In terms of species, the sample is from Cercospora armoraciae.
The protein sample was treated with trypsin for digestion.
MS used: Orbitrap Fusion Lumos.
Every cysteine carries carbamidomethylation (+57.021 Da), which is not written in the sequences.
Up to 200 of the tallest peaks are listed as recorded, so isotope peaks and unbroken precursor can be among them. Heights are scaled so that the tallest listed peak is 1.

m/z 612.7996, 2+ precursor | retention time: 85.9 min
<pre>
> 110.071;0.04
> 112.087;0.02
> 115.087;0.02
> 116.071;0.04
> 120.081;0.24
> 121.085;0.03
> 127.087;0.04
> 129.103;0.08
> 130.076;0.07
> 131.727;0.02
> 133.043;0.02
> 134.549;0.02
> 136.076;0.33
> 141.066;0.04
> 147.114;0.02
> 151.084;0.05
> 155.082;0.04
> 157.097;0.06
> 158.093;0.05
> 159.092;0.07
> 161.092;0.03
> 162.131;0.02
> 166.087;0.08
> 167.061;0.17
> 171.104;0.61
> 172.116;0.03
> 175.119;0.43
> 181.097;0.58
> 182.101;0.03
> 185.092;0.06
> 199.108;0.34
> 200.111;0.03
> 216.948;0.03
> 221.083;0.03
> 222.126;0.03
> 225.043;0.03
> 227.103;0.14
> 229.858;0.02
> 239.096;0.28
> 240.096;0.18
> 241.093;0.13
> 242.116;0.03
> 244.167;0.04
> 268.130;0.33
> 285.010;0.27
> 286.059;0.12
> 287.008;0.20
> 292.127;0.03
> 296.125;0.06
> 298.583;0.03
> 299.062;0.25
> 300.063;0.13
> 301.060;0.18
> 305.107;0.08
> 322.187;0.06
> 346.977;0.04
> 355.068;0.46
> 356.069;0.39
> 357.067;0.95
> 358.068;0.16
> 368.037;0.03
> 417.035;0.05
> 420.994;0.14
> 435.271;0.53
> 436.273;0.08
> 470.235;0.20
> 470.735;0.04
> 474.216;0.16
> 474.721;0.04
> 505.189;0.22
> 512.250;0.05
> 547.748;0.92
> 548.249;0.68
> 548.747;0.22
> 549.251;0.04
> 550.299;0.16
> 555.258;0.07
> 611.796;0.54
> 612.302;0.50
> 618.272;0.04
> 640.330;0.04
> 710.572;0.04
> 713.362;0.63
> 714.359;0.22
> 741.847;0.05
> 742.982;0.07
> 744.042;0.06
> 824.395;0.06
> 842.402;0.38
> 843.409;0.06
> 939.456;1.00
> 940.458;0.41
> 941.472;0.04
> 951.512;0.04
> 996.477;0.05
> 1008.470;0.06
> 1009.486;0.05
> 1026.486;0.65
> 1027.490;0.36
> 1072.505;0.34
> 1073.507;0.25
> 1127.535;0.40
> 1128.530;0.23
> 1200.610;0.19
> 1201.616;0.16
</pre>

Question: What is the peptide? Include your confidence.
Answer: {"PTSPEYDLFR": "99%"}

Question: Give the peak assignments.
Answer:
112.09  R-NH3 immonium
120.08  F immonium
121.09  F immonium isotope
136.08  Y immonium
157.10  SP-CO internal
158.09  y1-NH3
175.12  y1
181.10  b2-H2O
182.10  b2-H2O isotope
185.09  SP internal
199.11  b2
200.11  b2 isotope
227.10  PE internal
268.13  b3-H2O
322.19  y2
435.27  y3
436.27  y3 isotope
470.24  y7^2+
470.74  y7^2+ isotope
505.19  PEYD internal
550.30  y4
713.36  y5
714.36  y5 isotope
824.40  y6-H2O
842.40  y6
843.41  y6 isotope
939.46  y7
940.46  y7 isotope
1008.47  y8-H2O
1026.49  y8
1027.49  y8 isotope
1127.54  y9
1128.53  y9 isotope